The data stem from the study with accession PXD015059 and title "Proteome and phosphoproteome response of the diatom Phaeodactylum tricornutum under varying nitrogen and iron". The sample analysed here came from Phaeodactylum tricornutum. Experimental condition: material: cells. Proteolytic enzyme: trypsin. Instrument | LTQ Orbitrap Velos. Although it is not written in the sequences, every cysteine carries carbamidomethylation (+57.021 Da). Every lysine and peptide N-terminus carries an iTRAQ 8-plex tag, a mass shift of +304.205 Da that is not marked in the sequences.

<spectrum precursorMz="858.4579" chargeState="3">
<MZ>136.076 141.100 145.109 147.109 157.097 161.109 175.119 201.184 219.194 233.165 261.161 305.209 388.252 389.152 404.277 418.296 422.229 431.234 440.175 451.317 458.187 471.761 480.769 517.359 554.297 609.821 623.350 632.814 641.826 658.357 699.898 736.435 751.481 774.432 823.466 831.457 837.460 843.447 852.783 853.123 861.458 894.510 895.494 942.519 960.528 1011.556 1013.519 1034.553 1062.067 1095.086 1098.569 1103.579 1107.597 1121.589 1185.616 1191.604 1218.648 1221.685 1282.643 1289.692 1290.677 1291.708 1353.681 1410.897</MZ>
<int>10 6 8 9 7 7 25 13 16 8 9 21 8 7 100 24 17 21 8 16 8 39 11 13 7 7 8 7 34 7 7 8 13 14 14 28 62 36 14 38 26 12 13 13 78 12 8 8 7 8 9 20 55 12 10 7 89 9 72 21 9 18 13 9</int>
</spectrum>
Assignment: VPSADSVFLAPSGM[+15.9949]ASIYTALR - very high
Calculated mass: 2572.3514 Da; Measured neutral mass: 2572.352 Da; Order taken from the database: P2-D5, P11-S12, G13-M14, Y18-L21
Ion assignments:
m/z 175.119: y1
m/z 623.350: y5
m/z 736.435: y6
m/z 823.466: y7
m/z 894.510: y8
m/z 1098.569: y10
m/z 1282.643: y12
m/z 641.826: y12++
m/z 1353.681: y13
m/z 404.277: b1
m/z 774.432: b5
m/z 861.458: b6
m/z 960.528: b7
m/z 1107.597: b8
m/z 1291.708: b10
m/z 1121.589: y11-CH4SO
m/z 1218.648: y12-CH4SO
m/z 632.814: y12-H2O++
m/z 843.447: b6-H2O
m/z 942.519: b7-H2O
m/z 852.783: precursor-NH3+++
m/z 233.165: FL-CO internal
m/z 261.161: FL internal
m/z 458.187: PSADS internal
m/z 136.076: imm. Y
m/z 853.123: precursor-NH3+++ isotope